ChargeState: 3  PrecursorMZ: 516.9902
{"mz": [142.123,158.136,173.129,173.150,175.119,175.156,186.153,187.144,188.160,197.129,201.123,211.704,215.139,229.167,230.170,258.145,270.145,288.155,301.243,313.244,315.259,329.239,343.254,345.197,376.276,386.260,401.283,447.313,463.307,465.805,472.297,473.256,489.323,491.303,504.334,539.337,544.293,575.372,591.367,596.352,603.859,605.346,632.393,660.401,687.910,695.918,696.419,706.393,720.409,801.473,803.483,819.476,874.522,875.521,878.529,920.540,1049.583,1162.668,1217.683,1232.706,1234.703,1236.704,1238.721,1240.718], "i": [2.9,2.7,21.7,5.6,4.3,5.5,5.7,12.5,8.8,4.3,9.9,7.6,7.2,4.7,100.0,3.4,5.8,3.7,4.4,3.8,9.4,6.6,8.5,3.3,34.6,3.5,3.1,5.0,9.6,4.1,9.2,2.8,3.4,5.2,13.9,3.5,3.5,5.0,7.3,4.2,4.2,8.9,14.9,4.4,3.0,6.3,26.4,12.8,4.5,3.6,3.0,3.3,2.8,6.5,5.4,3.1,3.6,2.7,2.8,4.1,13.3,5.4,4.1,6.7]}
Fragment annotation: whole tag = 230.170 | a1 = 315.259 | b1 = 343.254 | y1 = 376.276 | y2 = 463.307 | b2 = 472.297 | y5^2 = 539.337 | y3 = 591.367 | y6^2 = 603.859 | y4 = 720.409
Peptide matches:
  (+229.16)-IEK(+229.16)EQSK(+229.16) 0.99
Mods: a TMT 6/10/11-plex tag on the N-terminus, a TMT 6/10/11-plex tag on K3 and a TMT 6/10/11-plex tag on K7
Monoisotopic mass: 1547.9491 Da
Bond coverage: 6 of 6
Precursor neutral mass: 1547.949 Da

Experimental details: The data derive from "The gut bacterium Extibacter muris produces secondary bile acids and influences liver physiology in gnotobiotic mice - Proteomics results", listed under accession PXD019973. Source species: Mus musculus. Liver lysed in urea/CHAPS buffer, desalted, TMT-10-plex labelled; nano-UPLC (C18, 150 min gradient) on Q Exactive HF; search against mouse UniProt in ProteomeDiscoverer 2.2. Sample conditions: material: liver. Proteolysis: trypsin. Acquired on Q Exactive HF.